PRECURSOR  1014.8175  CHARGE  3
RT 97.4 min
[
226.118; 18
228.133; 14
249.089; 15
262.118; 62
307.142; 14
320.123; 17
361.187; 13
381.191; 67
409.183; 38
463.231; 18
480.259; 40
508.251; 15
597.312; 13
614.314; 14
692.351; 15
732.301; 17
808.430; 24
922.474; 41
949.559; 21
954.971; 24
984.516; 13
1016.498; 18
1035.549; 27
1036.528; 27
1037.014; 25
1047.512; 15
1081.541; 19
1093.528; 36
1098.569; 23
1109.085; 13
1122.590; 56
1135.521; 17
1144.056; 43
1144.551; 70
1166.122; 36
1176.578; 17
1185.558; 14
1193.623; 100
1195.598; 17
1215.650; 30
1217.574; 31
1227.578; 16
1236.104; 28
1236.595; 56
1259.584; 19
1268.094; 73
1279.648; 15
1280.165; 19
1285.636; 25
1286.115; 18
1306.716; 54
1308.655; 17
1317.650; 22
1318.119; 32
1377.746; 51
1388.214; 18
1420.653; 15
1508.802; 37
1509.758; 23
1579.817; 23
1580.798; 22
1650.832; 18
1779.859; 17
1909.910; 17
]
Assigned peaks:
  808.43 y7
  922.47 y8 +N
  1035.55 y9 +L
  1122.59 y10 +S
  1193.62 y11 +A
  597.31 y11(2+)
  1306.72 y12 +I
  1377.75 y13 +A
  1508.80 y14 +M
  1579.82 y15 +A
  1650.83 y16 +A
  954.97 y18(2+) +EE
  1036.53 y19(2+) +Y
  1093.53 y20(2+) +N
  1144.06 y21(2+) +T
  1217.57 y22(2+) +M(+15.99)
  1268.09 y23(2+) +T
  1317.65 y24(2+) +V
  262.12 b3 +GFG
  409.18 b4 +F
  508.25 b5 +V
  1176.58 y11-NH3
  1135.52 y21-NH3(2+)
  1259.58 y23-NH3(2+)
  1285.64 y24-CH4SO(2+)
  381.19 a4
  480.26 a5
  228.13 internal LN
  249.09 internal TM(+15.99)
  1144.55 y21(2+) 13C
Rank 1: GFGFVTM(+15.99)TNYEEAAMAIASLNGYRLGDK
ID confidence: 99%
Modifications: oxidation on M7; Formula: C134H204N34O43S2; Calculated mass: 3041.4263 Da; Intensity explained: 62%; Bonds covered: 18 of 27; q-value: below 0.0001; From protein: ELAV-like protein 1 (Elavl1, P70372); Protein positions: 286-313; Protein's organism: Mus musculus; Neutral mass: 3041.431 Da

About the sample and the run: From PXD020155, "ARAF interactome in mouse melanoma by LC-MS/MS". The sample comes from Mus musculus. Conditions of this sample: strain: NRAS-mutated mouse melanoma cells; material: cultured melanoma cells; medium: HAM F-12 with 10% fetal bovine serum; extract: anti-ARAF immunoprecipitation, on-bead tryptic digest. Digested with trypsin. Which instrument and fragmentation? Q Exactive HF-X and HCD.